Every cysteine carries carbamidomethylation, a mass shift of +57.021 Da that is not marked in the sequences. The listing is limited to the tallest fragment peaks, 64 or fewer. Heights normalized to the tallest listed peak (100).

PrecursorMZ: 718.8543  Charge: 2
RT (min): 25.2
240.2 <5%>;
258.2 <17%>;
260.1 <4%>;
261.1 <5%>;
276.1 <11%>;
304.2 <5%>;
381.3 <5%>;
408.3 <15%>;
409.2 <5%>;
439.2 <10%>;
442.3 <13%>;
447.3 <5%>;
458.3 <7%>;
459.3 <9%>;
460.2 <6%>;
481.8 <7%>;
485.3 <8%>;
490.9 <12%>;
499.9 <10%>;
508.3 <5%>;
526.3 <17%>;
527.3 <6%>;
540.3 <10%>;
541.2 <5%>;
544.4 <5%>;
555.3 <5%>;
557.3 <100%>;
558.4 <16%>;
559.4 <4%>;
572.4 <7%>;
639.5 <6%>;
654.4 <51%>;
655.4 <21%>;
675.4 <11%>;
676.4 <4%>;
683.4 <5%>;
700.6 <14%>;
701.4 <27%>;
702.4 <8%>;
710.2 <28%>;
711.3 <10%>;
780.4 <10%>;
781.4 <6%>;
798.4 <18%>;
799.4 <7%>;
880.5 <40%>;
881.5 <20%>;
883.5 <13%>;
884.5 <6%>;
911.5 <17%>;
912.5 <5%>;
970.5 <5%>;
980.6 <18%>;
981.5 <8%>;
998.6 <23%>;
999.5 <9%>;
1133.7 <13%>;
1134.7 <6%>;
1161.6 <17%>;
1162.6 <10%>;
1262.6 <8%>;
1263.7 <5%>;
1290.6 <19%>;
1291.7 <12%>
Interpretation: RVGEDPGSISYEK - high, 99%
Modified residues: none | Formula: C61H97N17O23 | Calculated mass: 1435.6943 Da | Mass error: -0.2 ppm | Share of listed intensity explained: 72% | Termini: one end was not made by the enzyme
Fragment matches: 258.2 y2-H2O, 276.1 y2, 439.2 y3, 442.3 b4, 499.9 b10++, 508.3 y4-H2O, 526.3 y4, 527.3 y4 M+1, 540.3 b5-NH3, 557.3 b5, 558.4 b5 M+1, 639.5 y5, 654.4 b6, 655.4 b6 M+1, 683.4 a7, 710.2 prec-H2O++, 780.4 b8-H2O, 798.4 b8, 799.4 b8 M+1, 880.5 y8, 881.5 y8 M+1, 883.5 a9, 911.5 b9, 912.5 b9 M+1, 970.5 a10, 980.6 b10-H2O, 998.6 b10, 999.5 b10 M+1, 1133.7 a11, 1161.6 b11, 1162.6 b11 M+1, 1262.6 y12-H2O or a12, 1290.6 b12, 1291.7 b12 M+1

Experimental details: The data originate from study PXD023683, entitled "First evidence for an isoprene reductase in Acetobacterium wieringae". The sample: organism: enrichment culture (Acetobacterium wieringae and Comamonas sp.); material: cells; medium: H2/bicarbonate minimal medium; treatment: isoprene; time: 10 days. Protease for the digest: trypsin. Mass spectrometer: Orbitrap Fusion Lumos. Fragmentation method: HCD. Fragment m/z values are accurate only to about 0.5.